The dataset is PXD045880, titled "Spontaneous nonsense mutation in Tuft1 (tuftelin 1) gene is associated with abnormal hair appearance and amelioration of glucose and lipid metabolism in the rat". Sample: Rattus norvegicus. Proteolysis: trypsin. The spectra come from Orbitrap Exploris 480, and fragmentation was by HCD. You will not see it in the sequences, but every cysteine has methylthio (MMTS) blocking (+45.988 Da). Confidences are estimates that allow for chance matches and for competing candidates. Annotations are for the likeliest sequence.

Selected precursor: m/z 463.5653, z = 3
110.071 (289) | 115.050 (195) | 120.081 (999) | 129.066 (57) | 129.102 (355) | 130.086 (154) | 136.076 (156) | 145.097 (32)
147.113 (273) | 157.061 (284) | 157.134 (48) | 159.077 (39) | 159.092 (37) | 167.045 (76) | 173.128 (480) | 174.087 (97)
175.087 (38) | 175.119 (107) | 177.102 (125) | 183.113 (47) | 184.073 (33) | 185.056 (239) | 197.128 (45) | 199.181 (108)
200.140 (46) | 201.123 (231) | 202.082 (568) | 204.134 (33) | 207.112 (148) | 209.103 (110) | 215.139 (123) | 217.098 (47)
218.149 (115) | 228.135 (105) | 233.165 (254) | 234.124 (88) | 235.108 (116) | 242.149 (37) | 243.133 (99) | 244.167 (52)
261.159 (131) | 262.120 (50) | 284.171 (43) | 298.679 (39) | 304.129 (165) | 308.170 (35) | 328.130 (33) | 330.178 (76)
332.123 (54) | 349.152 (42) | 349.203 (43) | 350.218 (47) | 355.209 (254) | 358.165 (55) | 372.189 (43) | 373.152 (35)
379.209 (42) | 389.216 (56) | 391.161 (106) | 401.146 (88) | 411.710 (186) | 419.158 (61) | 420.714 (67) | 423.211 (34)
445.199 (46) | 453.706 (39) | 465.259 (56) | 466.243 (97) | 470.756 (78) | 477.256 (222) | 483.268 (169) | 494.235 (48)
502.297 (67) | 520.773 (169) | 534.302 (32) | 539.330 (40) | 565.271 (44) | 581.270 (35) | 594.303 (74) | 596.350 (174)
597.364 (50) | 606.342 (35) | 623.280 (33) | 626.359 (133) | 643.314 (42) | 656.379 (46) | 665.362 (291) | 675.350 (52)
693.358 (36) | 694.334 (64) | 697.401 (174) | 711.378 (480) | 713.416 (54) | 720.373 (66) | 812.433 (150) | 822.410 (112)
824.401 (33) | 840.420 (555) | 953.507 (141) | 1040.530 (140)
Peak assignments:
immonium H: 110.071
immonium F: 120.081
y1-H2O: 129.102
y1-NH3: 130.086
y1: 147.113
a2: 174.087
b2-H2O: 184.073
b2-NH3: 185.056
y2-H2O: 200.140
y2-NH3: 201.123
b2: 202.082
FS-CO internal: 207.112
HA internal: 209.103
LE-CO internal: 215.139
FS-H2O internal: 217.098
y2: 218.149
NF-CO internal: 234.124
FS internal: 235.108
IQ internal: 242.149
LE internal: 243.133
NF internal: 262.120
y5++: 298.679
b3-NH3: 332.123
b3: 349.152
y3: 355.209
IQH internal: 379.209
y7-H2O++: 411.710
b4-NH3: 419.158
y7++: 420.714
y4-H2O: 465.259
y4-NH3: 466.243
y8++: 477.256
y4: 483.268
DIQH internal: 494.235
y9++: 520.773
y10++: 594.303
y5: 596.350
y6: 711.378
y7-H2O: 822.410
y7: 840.420
y8: 953.507
y9: 1040.530
First choice: SNFSLEDIQHAK 0.99
Mods: none; Molecular formula: C60H93N17O21; Mass error: +0.6 ppm; Intensity explained: 60%; Cleavages seen: 10 of 11; Protein match: 3-keto-steroid reductase/17-beta-hydroxysteroid dehydrogenase 7 (Hsd17b7, Q62904); Measured neutral mass: 1387.674 Da